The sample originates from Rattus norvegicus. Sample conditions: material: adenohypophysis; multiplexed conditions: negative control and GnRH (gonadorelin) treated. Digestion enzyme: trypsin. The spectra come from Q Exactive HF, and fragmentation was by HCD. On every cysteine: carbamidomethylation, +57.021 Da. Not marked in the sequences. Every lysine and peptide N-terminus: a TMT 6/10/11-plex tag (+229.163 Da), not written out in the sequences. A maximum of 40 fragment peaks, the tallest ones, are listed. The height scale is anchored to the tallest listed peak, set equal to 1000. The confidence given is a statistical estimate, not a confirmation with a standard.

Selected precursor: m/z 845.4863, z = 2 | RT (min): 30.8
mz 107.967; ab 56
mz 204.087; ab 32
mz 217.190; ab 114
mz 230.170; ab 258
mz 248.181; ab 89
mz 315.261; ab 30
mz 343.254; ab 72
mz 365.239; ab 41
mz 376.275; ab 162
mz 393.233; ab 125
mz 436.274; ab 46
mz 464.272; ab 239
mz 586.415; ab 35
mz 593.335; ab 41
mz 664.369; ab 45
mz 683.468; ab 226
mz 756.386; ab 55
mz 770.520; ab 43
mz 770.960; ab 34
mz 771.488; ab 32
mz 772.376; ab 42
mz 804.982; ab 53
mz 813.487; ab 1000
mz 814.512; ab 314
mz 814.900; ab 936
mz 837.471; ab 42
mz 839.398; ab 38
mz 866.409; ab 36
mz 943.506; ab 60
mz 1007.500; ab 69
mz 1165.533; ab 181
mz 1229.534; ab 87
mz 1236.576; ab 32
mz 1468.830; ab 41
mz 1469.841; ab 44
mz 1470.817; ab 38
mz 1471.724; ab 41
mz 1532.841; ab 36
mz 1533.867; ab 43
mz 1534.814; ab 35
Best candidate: LM[+15.9949]QNSTSPPLK
Conf.: probable
Modifications: oxidation on M2; Calculated mass: 1688.9537 Da; Intensity explained: 40%; Cleavages seen: 5 of 10; Measured neutral mass: 1688.958 Da; Order not fixed by the main ion series: M2-S5, T6-S7, P9-L10
Labelled peaks: 230.170 (tag ion), 315.261 (a1), 343.254 (b1), 376.275 (y1), 436.274 (y6++), 586.415 (y3), 683.468 (y4), 813.487 (parent-CH4SO++), 943.506 (b7-CH4SO), 1007.500 (b7)